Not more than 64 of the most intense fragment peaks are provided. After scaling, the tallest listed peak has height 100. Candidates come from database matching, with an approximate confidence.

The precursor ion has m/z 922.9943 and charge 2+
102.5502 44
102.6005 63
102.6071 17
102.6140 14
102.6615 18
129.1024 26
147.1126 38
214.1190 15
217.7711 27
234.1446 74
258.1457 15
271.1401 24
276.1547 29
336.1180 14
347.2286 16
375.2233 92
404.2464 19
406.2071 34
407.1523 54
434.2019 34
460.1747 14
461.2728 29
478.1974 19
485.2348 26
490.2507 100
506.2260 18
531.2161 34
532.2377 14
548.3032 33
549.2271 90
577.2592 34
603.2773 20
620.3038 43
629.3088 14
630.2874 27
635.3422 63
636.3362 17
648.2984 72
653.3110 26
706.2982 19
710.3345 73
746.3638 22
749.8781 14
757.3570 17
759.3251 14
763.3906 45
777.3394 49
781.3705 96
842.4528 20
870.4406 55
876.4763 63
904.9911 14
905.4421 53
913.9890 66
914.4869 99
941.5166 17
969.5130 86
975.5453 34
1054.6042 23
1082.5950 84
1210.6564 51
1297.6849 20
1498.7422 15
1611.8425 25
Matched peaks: 129.10 -> y1-H2O | 147.11 -> y1 | 234.14 -> y2 | 258.15 -> int GLS | 347.23 -> y3 | 404.25 -> y4 | 461.27 -> y5 | 548.30 -> y6 | 746.36 -> y8-NH3 | 749.88 -> b15++ | 757.36 -> b7 | 763.39 -> y8 | 842.45 -> a8 | 870.44 -> b8 | 876.48 -> y9 | 913.99 -> prec-H2O++ | 914.49 -> prec-NH3++ | 941.52 -> a9 | 969.51 -> b9 | 975.55 -> y10 | 1054.60 -> a10 | 1082.60 -> b10 | 1210.66 -> b11 | 1297.68 -> b12 | 1611.84 -> b16
Candidate sequences:
- GTGREQQIVIQSSGGLSK | high, 99%
Chemical formula: C76H133N25O28
Error: -0.6 ppm
Matched intensity: 41%
Bonds covered: 11 of 17
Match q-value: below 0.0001
Organism: Mus musculus

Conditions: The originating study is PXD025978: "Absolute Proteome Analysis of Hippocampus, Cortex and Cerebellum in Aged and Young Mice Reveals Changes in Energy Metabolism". Sample origin: Mus musculus. Experimental condition: strain: C57BL/10J; extract: SDS lysate, MED FASP LysC and trypsin digest. Proteins were digested with trypsin. Instrument: Q Exactive HF; fragmentation: HCD.